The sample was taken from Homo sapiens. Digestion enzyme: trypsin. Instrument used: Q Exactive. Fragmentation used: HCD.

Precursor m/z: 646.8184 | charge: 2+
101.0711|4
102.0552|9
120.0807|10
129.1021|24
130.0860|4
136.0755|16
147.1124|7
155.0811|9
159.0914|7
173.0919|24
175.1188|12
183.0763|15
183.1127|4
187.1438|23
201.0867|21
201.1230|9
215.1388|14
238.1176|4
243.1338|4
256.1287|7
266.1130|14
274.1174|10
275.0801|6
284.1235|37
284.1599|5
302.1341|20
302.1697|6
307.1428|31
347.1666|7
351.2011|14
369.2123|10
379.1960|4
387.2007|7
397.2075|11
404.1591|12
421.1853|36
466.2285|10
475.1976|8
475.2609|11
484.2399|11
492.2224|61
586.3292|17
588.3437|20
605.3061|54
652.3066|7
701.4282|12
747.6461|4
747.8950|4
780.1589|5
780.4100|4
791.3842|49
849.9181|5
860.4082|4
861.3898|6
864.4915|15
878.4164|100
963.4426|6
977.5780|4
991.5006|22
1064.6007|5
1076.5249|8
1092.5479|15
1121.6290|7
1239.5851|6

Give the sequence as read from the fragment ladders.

The precursor sits at m/z 646.8184 with charge 2+, so the neutral mass is 1291.622 Da.

y fragments, read from the C-terminus, starting with one water and one proton (19.018):
y1 147.1124: +128.0946 = K
y2 307.1428: +160.0304 = C(+57.02)
y3 421.1853: +114.0425 = N
y4 492.2224: +71.0371 = A
y5 605.3061: +113.0837 = L/I
y6 791.3842: +186.0781 = W
y7 878.4164: +87.0322 = S
y8 991.5006: +113.0842 = L/I
y9 1092.5479: +101.0473 = T
Whole peptide (MH+) minus the last y ion: 200.08 = a gap that fits A + E (order open)

b-ion series, N-terminus onward, starting at 1.007 (a proton):
b2 201.0867: +200.0794 = a gap that fits A + E (order open)
b3 302.1341: +101.0474 = T

Reading, N- to C-terminus: (200.0794 Da)TLSWLANC[+57.0215]K (unresolved stretches are given as masses). Each L may be isoleucine.

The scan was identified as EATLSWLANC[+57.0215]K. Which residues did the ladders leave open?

200.0794 = EA (calculated 200.080)
Whole peptide: calculated 1291.623 Da, measured 1291.622.

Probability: 99%
Fragment matches: 878.4164 y7 | 492.2224 y4 | 605.3061 y5 | 791.3842 y6 | 284.1235 b3-H2O | 421.1853 y3 | 307.1428 y2 | 129.1021 y1-H2O | 173.0919 a2 | 187.1438 int TL-CO | 991.5006 y8 | 201.0867 b2 | 302.1341 b3 | 1092.5479 y9 | 183.0763 b2-H2O | 215.1388 int TL | 404.1591 y3-NH3 | 397.2075 b4-H2O | 484.2399 b5-H2O | 274.1174 int SW | 102.0552 a1 | 201.1230 int LS | 475.1976 y4-NH3 | 147.1124 y1 | 159.0914 W immonium | 387.2007 int LSW | 275.0801 int NC[+57.0215] | 861.3898 y7-NH3 | 302.1697 int TLS | 284.1599 int TLS-H2O | 130.0860 y1-NH3 | 860.4082 y7-H2O | 183.1127 int LS-H2O
Looks chimeric with: KLGFDEEGSLYILKGDR (3+, m/z 647.34): 175.1188 y1 | 347.1666 y3 | 475.2609 y4 | 588.3437 y5 | 701.4282 y6 | 864.4915 y7 | 963.4426 b9 | 977.5780 y8 | 1064.6007 y9 | 1076.5249 b10 | 1121.6290 y10 | 1239.5851 b11